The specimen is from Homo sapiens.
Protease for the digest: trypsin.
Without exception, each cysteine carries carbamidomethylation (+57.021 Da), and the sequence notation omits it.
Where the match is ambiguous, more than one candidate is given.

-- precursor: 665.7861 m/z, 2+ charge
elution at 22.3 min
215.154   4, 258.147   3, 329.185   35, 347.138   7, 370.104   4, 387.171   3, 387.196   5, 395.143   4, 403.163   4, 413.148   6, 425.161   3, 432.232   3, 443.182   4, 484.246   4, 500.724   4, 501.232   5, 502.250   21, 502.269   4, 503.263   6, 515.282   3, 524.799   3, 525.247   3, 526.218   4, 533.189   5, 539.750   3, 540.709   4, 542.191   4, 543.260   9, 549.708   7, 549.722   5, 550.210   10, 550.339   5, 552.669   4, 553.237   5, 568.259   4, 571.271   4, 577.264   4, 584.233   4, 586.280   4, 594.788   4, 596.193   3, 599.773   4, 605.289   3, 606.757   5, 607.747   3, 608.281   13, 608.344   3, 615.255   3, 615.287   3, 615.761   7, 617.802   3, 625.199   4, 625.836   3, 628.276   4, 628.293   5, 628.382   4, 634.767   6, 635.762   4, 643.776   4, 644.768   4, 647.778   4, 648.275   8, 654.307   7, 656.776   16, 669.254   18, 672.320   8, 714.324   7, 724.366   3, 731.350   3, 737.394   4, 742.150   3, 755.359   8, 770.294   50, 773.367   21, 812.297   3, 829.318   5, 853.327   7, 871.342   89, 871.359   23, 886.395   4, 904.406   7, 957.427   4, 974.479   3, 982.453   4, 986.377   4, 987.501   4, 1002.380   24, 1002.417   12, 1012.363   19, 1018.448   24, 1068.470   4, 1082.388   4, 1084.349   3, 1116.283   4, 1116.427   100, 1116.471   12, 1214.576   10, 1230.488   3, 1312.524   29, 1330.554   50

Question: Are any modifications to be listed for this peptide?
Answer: Yes, it is modified: phosphorylation on S7.

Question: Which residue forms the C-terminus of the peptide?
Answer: Lysine (K).

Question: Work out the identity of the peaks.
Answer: [(502.250, "y4"), (669.254, "y5"), (770.294, "y6"), (871.342, "y7"), (1002.380, "y8"), (1116.427, "y9"), (615.255, "y10++"), (329.185, "b3"), (829.318, "b7"), (258.147, "y2-H2O"), (484.246, "y4-H2O"), (571.271, "y5-H3PO4"), (672.320, "y6-H3PO4"), (773.367, "y7-H3PO4"), (853.327, "y7-H2O"), (904.406, "y8-H3PO4"), (1018.448, "y9-H3PO4"), (549.708, "y9-H2O++"), (550.210, "y9-NH3++"), (543.260, "b5-H2O"), (731.350, "b7-H3PO4"), (812.297, "b7-NH3"), (957.427, "b9-H3PO4"), (656.776, "precursor-H2O++"), (1330.554, "precursor"), (347.138, "int. NMT"), (370.104, "int. TTS[Phospho]")]

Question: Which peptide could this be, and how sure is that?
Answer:
  TLNMTTS[Phospho]PEEK (99%)

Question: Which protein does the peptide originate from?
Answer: GMP synthase [glutamine-hydrolyzing] (GMPS, P49915), residues 326 to 336.

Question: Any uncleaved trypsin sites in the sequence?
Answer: None.

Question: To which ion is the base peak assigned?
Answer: m/z: 1116.427 | Ion: y9 | Description: the last 9 residues (NMTTSPEEK), charge 1+

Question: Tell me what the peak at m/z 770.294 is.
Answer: For m/z 770.294, the assignment is y6: the last 6 residues (TSPEEK), charge 1+.